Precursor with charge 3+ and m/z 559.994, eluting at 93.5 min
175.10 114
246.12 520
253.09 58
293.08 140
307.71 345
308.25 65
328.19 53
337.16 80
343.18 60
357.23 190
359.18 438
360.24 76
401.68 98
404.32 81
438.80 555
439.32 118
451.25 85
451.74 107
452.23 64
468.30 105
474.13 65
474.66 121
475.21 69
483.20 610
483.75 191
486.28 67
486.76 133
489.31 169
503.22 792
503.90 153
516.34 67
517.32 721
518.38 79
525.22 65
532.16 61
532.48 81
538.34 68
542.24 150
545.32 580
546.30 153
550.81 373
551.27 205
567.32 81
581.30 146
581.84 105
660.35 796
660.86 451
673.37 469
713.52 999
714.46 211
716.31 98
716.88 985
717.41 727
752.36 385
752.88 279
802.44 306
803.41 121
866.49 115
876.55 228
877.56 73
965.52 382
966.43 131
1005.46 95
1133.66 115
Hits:
1) (+304.21)-VLPVYEQWLAR (confidence 99%)
Formula: C74[13C]7H125N17[15N]2O19; Calculated mass: 1676.9575 Da; Explained intensity: 69%; Bonds covered: 9 of 10; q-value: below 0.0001
Annotation: y1 at 175.10, y2 at 246.12, y3 at 359.18, y4 at 545.32, y5 at 673.37, y5^2+ at 337.16, y6 at 802.44, y6^2+ at 401.68, y7 at 965.52, y7^2+ at 483.20, y9^2+ at 581.30, b1 at 404.32, b2 at 517.32, b4 at 713.52, b4^2+ at 357.23, b5 at 876.55, b5^2+ at 438.80, b6 at 1005.46, b6^2+ at 503.22, b7 at 1133.66, b7^2+ at 567.32, b8^2+ at 660.35, b9^2+ at 716.88, b10^2+ at 752.36, y5-18^2+ at 328.19, a2 at 489.31, y3 iso1 at 360.24, b2 iso1 at 518.38, y4 iso1 at 546.30, b4 iso1 at 714.46, y6 iso1 at 803.41, b5 iso1 at 877.56, y7 iso1 at 966.43

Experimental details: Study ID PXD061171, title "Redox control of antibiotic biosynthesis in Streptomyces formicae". The sample comes from Streptomyces formicae. Experimental condition: material: whole-cell biomass; medium: SFM agar; time: 5 days growth. Proteins were subjected to digestion with trypsin. MS/MS on Orbitrap Eclipse, fragmentation by CID. Low-resolution MS/MS; allow 0.5 m/z on fragment masses.